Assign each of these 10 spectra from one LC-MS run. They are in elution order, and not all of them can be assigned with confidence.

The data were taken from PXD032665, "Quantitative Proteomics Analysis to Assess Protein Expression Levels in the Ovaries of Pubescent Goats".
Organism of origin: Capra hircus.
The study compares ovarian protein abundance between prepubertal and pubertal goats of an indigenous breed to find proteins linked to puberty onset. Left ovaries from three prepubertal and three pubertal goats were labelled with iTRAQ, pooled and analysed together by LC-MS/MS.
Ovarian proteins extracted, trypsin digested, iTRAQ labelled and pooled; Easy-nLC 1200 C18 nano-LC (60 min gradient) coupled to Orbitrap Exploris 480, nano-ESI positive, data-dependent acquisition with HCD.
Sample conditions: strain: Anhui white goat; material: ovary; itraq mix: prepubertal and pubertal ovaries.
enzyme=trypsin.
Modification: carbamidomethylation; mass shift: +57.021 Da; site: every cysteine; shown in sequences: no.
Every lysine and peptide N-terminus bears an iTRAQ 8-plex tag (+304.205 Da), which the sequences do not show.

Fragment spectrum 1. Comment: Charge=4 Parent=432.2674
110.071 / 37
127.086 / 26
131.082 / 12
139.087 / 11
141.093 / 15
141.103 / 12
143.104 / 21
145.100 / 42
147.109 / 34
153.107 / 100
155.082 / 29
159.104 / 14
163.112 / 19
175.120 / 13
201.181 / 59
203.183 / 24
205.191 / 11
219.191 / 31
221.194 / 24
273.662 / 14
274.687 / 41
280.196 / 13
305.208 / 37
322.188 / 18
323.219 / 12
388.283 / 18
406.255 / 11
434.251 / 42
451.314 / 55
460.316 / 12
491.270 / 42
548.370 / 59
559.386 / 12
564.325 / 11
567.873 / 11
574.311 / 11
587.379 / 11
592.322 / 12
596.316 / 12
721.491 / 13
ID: EGTPGKPK, 0.75; anything else, 0.25
Identified fragments:
ion	m/z
y2++	274.69
whole tag	305.21
a1	406.26
b1	434.25
y1	451.31
b2	491.27
y2	548.37
a3	564.33
y5++	567.87
b3-H2O	574.31
PGK internal	587.38
b3	592.32

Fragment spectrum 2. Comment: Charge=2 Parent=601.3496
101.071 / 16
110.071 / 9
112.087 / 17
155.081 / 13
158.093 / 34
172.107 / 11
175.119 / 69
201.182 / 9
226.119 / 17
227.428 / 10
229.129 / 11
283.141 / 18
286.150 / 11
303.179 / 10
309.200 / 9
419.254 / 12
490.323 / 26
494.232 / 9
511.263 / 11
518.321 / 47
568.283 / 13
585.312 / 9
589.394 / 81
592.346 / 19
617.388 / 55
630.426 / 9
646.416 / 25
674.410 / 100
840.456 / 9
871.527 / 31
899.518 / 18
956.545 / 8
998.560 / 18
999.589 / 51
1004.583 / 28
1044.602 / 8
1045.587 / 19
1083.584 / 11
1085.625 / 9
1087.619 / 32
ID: GAGALPAGQR, 0.70; anything else, 0.30
Identified fragments:
ion	m/z
imm. Q	101.07
imm. R-NH3	112.09
y1-NH3	158.09
y1	175.12
PAG internal	226.12
y2-NH3	286.15
y2	303.18
y5-NH3	511.26
p-H2O++	592.35
a5	646.42
b5	674.41
y9	840.46
a8	871.53
b8	899.52

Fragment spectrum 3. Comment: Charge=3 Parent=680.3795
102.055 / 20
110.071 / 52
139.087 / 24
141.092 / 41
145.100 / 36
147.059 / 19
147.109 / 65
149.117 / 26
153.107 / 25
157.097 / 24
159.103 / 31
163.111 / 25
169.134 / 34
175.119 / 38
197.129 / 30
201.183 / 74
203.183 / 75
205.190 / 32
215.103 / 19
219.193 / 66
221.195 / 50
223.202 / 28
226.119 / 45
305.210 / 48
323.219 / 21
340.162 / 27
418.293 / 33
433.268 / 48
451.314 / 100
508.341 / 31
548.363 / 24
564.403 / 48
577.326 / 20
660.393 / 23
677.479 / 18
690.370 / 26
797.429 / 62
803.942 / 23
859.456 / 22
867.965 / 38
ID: QLNPESIRPGGPGGLSR, 0.75; anything else, 0.25
Identified fragments:
ion	m/z
imm. E	102.06
y1	175.12
b1	433.27
y12++	577.33
b3	660.39
y14++	690.37
y9	797.43
y16++	803.94

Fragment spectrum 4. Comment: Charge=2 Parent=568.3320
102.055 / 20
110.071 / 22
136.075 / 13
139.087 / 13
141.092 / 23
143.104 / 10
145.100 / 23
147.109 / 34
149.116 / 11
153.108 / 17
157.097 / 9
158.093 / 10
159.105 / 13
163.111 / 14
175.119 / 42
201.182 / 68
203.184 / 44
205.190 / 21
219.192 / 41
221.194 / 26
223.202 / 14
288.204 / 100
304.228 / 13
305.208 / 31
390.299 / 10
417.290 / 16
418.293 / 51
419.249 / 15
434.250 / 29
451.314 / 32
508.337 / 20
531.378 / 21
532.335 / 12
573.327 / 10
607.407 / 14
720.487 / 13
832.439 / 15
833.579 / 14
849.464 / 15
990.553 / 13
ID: ISLDDLR, 0.20; ELSVDLR, 0.10; anything else, 0.70
Identified fragments (top candidate):
ion	m/z
y1-NH3	158.09
y1	175.12
y2	288.20
a1	390.30
b1	418.29

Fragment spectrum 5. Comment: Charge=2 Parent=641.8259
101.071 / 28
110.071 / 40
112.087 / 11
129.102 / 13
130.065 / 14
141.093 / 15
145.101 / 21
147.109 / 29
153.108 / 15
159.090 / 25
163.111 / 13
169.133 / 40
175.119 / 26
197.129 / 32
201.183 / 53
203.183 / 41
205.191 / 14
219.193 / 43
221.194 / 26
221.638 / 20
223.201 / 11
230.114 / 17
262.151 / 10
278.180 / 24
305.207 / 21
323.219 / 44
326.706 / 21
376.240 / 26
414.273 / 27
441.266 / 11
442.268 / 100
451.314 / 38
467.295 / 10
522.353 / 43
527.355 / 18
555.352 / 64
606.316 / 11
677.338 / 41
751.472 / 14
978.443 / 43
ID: not identified

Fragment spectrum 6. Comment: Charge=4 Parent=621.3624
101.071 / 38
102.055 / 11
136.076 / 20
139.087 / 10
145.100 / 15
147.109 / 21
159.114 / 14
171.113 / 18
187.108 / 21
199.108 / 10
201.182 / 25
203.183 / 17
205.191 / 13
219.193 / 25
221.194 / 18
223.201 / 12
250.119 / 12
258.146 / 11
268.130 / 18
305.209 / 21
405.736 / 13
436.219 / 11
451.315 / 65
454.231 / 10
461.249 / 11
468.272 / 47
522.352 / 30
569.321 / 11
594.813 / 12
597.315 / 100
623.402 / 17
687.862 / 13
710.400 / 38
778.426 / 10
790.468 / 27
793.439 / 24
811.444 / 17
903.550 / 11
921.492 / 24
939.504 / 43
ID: no confident match

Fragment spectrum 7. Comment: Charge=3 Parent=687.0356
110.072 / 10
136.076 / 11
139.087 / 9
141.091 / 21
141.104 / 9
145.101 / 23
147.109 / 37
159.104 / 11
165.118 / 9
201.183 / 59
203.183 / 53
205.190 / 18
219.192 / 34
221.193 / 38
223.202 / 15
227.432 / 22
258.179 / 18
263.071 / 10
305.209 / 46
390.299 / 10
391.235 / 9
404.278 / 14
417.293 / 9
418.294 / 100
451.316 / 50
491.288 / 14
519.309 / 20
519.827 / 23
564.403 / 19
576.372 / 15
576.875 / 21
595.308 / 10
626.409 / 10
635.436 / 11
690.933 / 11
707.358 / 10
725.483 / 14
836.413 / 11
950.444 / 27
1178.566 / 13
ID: WTDENIDM[+15.9949]VALK, 0.95
Mass error: -3.3 ppm
Residues the ladder does not order: T2-D3, I6-D7, M8-V9
Identified fragments:
ion	m/z
whole tag	305.21
y1	451.32
b1	491.29
y2	564.40
y3	635.44
b3	707.36
b4	836.41
b5	950.44
b7	1178.57

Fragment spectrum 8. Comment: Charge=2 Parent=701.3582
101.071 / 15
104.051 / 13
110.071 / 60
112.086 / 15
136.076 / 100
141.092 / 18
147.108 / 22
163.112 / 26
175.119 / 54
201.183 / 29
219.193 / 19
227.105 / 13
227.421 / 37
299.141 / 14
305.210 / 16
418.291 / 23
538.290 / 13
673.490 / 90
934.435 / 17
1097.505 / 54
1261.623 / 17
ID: no peptide assigned

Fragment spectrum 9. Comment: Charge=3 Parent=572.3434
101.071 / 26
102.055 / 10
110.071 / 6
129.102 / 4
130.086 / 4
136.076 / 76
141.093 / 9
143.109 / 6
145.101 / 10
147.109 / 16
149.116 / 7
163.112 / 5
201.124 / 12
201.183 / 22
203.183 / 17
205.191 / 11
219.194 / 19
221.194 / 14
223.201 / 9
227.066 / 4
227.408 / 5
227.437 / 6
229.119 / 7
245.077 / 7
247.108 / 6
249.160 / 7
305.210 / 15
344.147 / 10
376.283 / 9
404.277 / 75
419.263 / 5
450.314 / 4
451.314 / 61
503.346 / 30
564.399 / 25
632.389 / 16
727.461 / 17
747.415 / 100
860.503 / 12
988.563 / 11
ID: VVEDIQYLK, 0.99
Mass error: -2.5 ppm
Protein: NADH dehydrogenase [ubiquinone] 1 alpha subcomplex subunit 10, mitochondrial (NDUFA10, A0A8C2R242)
Residues the ladder does not order: none
Identified fragments:
ion	m/z
imm. Q	101.07
imm. E	102.06
imm. Y	136.08
VE-CO internal	201.12
ED-H2O internal	227.07
VE internal	229.12
ED internal	245.08
whole tag	305.21
a1	376.28
b1	404.28
y1	451.31
b2	503.35
y2	564.40
b3	632.39
y3	727.46
b4	747.42
b5	860.50
b6	988.56

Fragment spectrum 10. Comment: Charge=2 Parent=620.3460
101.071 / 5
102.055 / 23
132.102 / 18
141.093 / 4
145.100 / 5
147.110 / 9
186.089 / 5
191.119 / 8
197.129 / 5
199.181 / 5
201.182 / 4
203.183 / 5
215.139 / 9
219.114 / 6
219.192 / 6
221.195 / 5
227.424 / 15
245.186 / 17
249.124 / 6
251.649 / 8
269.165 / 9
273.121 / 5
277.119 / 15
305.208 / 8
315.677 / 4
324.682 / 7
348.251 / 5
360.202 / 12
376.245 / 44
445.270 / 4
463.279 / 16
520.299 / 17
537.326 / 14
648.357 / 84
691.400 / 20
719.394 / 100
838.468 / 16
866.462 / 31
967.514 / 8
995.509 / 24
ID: no reliable match